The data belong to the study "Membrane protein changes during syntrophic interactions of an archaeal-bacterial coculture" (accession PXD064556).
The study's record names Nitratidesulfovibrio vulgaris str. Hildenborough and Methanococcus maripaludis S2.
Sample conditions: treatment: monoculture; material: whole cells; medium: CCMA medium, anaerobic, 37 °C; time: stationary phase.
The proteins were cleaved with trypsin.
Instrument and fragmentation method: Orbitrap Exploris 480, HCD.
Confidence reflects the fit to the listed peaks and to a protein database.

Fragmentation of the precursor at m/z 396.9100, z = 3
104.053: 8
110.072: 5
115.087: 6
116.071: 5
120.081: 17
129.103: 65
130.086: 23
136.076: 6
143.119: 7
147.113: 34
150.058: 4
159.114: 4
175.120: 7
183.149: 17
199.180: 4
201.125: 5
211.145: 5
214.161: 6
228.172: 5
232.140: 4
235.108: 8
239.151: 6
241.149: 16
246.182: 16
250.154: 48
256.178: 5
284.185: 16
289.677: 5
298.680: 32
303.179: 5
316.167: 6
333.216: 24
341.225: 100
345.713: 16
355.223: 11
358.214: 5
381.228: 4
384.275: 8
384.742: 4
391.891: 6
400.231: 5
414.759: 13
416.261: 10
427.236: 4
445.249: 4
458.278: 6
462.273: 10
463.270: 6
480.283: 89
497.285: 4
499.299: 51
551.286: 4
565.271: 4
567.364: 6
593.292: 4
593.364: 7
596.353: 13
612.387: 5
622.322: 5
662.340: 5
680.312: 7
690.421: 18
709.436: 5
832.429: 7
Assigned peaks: [(147.113, "y1"), (246.182, "y2"), (333.216, "y3"), (480.283, "y4"), (593.364, "y5"), (690.421, "y6"), (345.713, "y6 2+"), (256.178, "b2"), (384.275, "b3"), (499.299, "b4"), (250.154, "b4 2+"), (596.353, "b5"), (298.680, "b5 2+"), (709.436, "b6"), (355.223, "b6 2+"), (129.103, "y1-H2O"), (130.086, "y1-NH3"), (228.172, "y2-H2O"), (462.273, "y4-H2O"), (239.151, "b2-NH3"), (120.081, "b2-NH3 2+"), (241.149, "b4-H2O 2+"), (289.677, "b5-H2O 2+"), (463.270, "b8-H2O 2+"), (183.149, "int(PI-CO)"), (211.145, "int(PI)"), (235.108, "int(FS)"), (358.214, "int(PIF)"), (400.231, "int(RKD)"), (445.249, "int(PIFS)"), (497.285, "int(RKDP)")]
Peptide call: VRKDPIFSVK - 0.99
Modifications: none | Formula: C55H93N15O14 | Calculated monoisotopic mass: 1187.7026 Da | Precursor mass error: +4.6 ppm | Explained intensity: 67% | Cleavages seen: 8 of 9 | Protein match: Aspartate-semialdehyde dehydrogenase (asd, Q6LXG0) | Location: 311-320 | Precursor neutral mass: 1187.708 Da | Stretches of unproven order: V1-R2